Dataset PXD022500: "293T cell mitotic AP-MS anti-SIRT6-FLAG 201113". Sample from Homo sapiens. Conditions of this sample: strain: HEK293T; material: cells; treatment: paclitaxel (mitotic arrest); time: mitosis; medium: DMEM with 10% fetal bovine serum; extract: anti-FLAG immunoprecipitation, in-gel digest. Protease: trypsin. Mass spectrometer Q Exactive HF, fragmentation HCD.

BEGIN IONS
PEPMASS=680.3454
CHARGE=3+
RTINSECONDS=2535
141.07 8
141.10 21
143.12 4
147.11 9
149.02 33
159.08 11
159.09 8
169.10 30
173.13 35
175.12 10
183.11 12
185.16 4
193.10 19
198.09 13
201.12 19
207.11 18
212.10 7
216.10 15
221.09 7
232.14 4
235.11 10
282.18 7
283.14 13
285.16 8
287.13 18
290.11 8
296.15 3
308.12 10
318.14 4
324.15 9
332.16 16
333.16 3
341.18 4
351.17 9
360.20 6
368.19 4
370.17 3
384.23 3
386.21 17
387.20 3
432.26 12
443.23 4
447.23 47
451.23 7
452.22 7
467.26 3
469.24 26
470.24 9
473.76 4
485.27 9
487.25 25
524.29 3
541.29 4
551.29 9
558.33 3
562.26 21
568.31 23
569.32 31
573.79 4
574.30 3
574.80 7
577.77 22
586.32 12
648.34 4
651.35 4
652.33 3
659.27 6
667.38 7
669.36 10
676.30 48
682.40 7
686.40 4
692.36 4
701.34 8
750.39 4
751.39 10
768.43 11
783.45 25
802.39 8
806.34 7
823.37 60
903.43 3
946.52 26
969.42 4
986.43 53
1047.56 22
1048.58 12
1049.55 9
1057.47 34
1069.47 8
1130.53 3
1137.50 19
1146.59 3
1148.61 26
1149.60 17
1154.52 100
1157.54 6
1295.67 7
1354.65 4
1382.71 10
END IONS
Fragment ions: none made
First choice: no peptide assigned